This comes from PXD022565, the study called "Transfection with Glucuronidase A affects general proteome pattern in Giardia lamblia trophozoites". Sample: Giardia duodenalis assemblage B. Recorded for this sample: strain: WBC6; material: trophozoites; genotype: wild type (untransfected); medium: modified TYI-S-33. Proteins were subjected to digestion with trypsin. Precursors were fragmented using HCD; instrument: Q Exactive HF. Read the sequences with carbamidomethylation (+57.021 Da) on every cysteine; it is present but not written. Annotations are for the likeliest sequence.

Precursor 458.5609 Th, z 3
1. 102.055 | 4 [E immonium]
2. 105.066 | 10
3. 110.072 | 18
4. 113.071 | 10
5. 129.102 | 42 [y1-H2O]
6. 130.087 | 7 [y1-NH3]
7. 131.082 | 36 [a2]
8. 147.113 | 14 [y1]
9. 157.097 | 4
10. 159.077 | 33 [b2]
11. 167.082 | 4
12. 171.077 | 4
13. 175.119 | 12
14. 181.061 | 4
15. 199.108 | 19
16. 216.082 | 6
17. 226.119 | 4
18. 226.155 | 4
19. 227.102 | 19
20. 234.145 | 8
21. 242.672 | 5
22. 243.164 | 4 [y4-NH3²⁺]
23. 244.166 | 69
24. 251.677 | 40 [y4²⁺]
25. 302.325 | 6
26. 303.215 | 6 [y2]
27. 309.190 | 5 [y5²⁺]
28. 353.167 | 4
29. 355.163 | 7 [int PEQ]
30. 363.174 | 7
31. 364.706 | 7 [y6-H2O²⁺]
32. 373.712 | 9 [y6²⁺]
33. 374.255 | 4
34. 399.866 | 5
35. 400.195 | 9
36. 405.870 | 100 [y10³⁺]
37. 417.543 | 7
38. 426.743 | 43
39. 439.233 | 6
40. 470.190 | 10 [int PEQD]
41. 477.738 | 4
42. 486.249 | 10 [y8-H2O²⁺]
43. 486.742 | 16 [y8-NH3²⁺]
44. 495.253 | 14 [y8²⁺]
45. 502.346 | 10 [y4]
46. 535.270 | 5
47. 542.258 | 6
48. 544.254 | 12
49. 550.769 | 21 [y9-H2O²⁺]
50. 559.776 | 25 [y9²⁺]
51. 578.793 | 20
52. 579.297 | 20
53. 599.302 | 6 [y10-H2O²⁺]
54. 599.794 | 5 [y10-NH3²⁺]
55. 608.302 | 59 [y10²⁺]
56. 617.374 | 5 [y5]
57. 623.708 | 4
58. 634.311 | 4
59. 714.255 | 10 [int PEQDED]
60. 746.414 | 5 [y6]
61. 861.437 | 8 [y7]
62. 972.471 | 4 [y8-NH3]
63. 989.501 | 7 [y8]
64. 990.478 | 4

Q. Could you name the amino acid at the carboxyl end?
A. Lysine (K).

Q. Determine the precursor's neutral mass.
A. 1372.661 Da = 3 × (m/z − 1.00728).

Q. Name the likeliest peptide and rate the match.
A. ASPEQDEDAKRK
ID confidence: 99%
Other possibilities: none close